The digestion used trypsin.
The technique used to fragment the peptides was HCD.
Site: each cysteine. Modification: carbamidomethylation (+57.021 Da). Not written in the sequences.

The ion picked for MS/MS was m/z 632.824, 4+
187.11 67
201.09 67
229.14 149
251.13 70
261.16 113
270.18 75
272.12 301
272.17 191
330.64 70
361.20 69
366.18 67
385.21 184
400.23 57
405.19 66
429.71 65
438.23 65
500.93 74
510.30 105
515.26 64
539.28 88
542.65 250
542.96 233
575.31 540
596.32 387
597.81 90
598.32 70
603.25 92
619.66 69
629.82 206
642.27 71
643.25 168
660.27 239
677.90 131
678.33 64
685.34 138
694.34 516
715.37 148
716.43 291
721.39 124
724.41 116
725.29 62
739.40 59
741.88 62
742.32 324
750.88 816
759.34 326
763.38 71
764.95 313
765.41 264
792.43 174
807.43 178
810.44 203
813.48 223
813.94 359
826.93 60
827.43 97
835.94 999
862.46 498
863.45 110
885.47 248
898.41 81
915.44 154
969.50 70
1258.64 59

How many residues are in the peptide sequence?
Peptide length = 23 residues.

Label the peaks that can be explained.
y2 +NK	261.16
y5 +PTH	596.32
y6 +K	724.41
y10	1258.64
y10++	629.82
y11++ +E	694.34
y12++ +I	750.88
y12+++	500.93
y13++ +I	807.43
y14++ +G	835.94
y15++ +V	885.47
b6	603.25
b8 +GV	759.34
b10 +VG	915.44
y11-H2O++	685.34
y12-H2O++	741.88
y14-H2O++	826.93
b7-H2O	642.27
b7-NH3	643.25
b8-NH3	742.32
b10-NH3	898.41
int VGI	270.18
y14-H2O++ M+1	827.43

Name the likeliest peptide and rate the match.
ANNM(+15.99)GVGVVGIIECNFLKPTHNK [0.99]

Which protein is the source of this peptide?
MORC family CW-type zinc finger protein 3 (MORC3, Q14149), residues 336 to 358.

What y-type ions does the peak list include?
y2, y5, y6, y10, y11, y12, y13, y14 and y15.

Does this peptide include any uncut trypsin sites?
No site was missed.